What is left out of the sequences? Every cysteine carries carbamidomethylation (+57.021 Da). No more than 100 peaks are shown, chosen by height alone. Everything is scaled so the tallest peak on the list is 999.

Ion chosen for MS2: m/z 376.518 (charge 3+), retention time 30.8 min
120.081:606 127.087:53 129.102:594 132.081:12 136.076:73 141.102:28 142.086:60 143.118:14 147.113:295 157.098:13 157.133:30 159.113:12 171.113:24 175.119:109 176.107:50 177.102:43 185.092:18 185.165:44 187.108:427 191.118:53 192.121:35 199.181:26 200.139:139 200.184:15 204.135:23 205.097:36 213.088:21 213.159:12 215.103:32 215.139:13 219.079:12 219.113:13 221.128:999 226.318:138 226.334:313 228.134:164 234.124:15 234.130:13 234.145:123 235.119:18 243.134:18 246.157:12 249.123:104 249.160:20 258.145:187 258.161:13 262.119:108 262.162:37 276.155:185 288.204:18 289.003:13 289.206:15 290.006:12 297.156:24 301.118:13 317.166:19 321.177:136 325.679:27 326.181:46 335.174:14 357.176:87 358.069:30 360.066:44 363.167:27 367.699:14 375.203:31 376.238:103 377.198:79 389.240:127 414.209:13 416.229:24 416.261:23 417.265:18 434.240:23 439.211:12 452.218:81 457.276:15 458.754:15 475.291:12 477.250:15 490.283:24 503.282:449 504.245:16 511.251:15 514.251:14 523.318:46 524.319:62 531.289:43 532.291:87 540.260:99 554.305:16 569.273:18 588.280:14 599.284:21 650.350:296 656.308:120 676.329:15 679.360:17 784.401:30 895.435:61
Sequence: DVEKGFMSSK
P(correct): 99%
Alternatives: none
Modified residues: none; Intensity explained: 32%; Backbone bonds with an ion: 8 of 9; Precursor neutral mass: 1126.532 Da; Order not shown by the fragments: D1-V2
Ion assignments: 120.081 = immonium F; 129.102 = y1-H2O; 187.108 = a2; 147.113 = y1; 321.177 = y3; 234.145 = y2; 656.308 = y6; 452.218 = y4; 895.435 = y8-H2O; 215.103 = b2; 784.401 = y7; 599.284 = y5; 511.251 = b5-H2O; 676.329 = b6

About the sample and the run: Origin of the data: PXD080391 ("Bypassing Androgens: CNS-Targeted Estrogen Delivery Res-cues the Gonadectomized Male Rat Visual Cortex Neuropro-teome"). Source organism: Rattus norvegicus. Experimental condition: strain: Brown Norway; material: visual cortex; treatment: orchiectomy. The digestion used trypsin. The mass spectrometer was Orbitrap Exploris 480.